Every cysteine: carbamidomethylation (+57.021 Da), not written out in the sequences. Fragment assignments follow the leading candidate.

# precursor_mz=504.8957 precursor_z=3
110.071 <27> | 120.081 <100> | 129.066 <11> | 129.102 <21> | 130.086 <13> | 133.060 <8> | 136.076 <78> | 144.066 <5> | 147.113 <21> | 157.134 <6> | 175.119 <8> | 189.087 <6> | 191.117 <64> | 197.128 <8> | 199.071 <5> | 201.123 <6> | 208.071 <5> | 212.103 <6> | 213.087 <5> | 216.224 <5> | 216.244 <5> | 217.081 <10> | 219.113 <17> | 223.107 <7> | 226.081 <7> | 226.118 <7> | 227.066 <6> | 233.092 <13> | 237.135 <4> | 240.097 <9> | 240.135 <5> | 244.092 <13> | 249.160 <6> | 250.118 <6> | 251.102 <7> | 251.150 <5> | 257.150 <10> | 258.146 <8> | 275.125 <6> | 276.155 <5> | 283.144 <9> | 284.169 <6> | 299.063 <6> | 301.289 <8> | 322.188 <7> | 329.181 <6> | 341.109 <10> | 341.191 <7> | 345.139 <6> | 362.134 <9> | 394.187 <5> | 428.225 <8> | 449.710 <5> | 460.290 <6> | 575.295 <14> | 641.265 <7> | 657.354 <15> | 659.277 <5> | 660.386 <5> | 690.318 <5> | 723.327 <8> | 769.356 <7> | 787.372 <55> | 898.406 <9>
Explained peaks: y1 147.11 | y2 284.17 | y3 341.19 | y4 428.23 | y5 575.30 | y6 690.32 | y7 787.37 | y7^2 394.19 | b2 219.11 | y1-18 129.10 | y1-17 130.09 | y7-18 769.36 | y8-17 898.41 | y8-17^2 449.71 | a2 191.12 | internal SE-28 189.09 | internal SE-18 199.07 | internal PD 213.09 | internal SE 217.08 | internal YS-28 223.11 | internal QP 226.12 | internal YS-18 233.09 | internal YS 251.10 | internal SEQ 345.14 | internal PDFSGH 641.27 | imm(H) 110.07 | imm(F) 120.08 | imm(Y) 136.08
Peptide: AFYSEQPDFSGHK 0.99
Mods: none
Chemical formula: C69H93N17O22
Theoretical neutral mass: 1511.6681 Da
Backbone bonds with an ion: 8 of 12
From protein: Autotaxin (ENPP2, Q13822)
Species: Homo sapiens
Specificity: one end was not made by the enzyme
Order taken from the database: A1-F2, Y3-Q6

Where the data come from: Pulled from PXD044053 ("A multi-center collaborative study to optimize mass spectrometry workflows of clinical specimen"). Derived from Homo sapiens. Digest: trypsin. The fragments were produced by HCD.